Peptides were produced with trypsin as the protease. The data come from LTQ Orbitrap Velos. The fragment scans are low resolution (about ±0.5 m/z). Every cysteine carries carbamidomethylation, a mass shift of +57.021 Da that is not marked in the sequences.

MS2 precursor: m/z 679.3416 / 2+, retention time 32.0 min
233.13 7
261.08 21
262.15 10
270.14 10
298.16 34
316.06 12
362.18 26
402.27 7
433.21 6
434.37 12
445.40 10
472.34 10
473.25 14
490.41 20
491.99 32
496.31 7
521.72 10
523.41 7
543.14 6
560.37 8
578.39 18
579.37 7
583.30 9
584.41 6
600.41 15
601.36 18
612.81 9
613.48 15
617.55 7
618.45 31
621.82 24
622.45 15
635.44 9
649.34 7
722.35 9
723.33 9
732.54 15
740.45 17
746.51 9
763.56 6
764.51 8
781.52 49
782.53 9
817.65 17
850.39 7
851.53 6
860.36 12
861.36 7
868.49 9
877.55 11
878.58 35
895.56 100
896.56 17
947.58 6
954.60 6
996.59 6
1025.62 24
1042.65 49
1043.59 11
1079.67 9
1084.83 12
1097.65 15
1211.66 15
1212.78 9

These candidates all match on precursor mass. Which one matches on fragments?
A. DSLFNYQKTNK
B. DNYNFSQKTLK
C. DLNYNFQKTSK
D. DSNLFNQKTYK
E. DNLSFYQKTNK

Answer: A
b and y ions matched: 16 for A, 4 for B, 3 for C, 6 for D and 11 for E.

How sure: very strong
Assignments:
mz,ion
298.16,b3-H2O+
362.18,y3+
472.34,y4-H2O+
490.41,y4+
560.37,b5-NH3+
578.39,y9++
600.41,y5-H2O+
618.45,y5+
621.82,y10++
722.35,b6-H2O+
723.33,b6-NH3+
740.45,b6+
763.56,y6-H2O+
764.51,y6-NH3+
781.52,y6+
782.53,y6+ M+1
850.39,b7-H2O+
868.49,b7+
877.55,y7-H2O+
895.56,y7+
896.56,y7+ M+1
996.59,b8+
1025.62,y8-NH3+
1042.65,y8+
1043.59,y8+ M+1
1079.67,b9-H2O+
1097.65,b9+
1211.66,b10+
1212.78,b10+ M+1